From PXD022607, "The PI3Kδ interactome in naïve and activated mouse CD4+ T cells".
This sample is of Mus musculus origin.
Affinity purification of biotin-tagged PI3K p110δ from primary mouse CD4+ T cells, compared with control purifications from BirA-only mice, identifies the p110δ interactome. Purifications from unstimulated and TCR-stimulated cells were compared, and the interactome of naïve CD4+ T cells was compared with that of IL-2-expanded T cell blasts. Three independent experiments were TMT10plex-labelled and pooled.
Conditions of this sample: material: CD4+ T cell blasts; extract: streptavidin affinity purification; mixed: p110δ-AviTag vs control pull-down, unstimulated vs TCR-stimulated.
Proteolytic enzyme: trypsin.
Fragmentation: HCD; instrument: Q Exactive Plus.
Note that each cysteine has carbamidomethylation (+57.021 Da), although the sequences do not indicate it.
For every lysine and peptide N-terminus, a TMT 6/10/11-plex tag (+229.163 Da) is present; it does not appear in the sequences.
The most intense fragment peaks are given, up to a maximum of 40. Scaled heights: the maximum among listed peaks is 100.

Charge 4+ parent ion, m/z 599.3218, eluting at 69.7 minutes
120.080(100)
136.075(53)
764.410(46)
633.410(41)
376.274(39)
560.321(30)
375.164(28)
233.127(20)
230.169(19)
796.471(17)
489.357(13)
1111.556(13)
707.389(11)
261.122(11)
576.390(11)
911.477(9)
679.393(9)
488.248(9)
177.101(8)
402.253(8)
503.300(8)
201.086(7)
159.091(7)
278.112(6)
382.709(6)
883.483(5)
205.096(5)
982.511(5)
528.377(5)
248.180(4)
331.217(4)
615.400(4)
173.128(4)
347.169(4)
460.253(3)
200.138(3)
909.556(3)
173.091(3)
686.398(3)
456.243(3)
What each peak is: 376.274 y(1)+, 489.357 y(2)+, 576.390 y(3)+, 633.410 y(4)+, 796.471 y(5)+, 909.556 y(6)+, 331.217 b(1)+, 402.253 b(2)+, 503.300 b(3)+, 560.321 b(4)+, 707.389 b(5)+, 764.410 b(6)+, 911.477 b(7)+, 982.511 b(8)+, 1111.556 b(9)+, 615.400 y(4)-H2O+, 679.393 a(5)+, 883.483 a(7)+, 173.091 internal-AT, 177.101 internal-GF-CO, 201.086 internal-AE, 205.096 internal-GF, 233.127 internal-PY-CO, 261.122 internal-PY, 278.112 internal-YN, 375.164 internal-PYN, 488.248 internal-PYNL, 120.080 Imm-F, 136.075 Imm-Y, 230.169 intact tag
Ranking:
* TATGFGFAEPYNLYGSLK - 99%
Calculated monoisotopic mass: 2393.2673 Da
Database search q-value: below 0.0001
Protein: Phosphatidylinositol 3-kinase regulatory subunit beta (Pik3r2, O08908)
Residues: 667-684
Taxon: Mus musculus
Neutral mass: 2393.258 Da
Order not fixed by the main ion series: P10-N12